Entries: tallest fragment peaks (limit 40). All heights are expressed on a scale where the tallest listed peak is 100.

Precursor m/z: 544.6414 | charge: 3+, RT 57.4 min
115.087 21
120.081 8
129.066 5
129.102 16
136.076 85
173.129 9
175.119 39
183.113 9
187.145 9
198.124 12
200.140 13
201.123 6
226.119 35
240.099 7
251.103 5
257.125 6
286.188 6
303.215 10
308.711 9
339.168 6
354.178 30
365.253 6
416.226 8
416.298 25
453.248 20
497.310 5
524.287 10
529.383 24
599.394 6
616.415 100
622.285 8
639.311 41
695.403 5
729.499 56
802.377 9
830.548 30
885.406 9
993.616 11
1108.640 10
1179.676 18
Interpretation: PQQVADYTLSLLKR
Confidence: almost certain
Other possibilities: none close
Molecular formula: C73H122N20O22 | Explained intensity: 88% | Backbone bonds with an ion: 12 of 13 | Termini: one end was not made by the enzyme
Fragment matches:
- 175.119: y1
- 303.215: y2
- 416.298: y3
- 529.383: y4
- 616.415: y5
- 308.711: y5²⁺
- 729.499: y6
- 365.253: y6²⁺
- 830.548: y7
- 993.616: y8
- 497.310: y8²⁺
- 1108.640: y9
- 1179.676: y10
- 226.119: b2
- 354.178: b3
- 453.248: b4
- 524.287: b5
- 639.311: b6
- 802.377: b7
- 286.188: y2-NH3
- 200.140: y3-NH3²⁺
- 599.394: y5-NH3
- 622.285: b6-NH3
- 885.406: b8-H2O
- 198.124: a2
- 173.129: LS-CO internal
- 183.113: LS-H2O internal
- 201.123: LS internal
- 257.125: QQ internal
- 136.076: imm(Y)

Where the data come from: The protein sample was treated with trypsin for digestion. Dissociation method: HCD.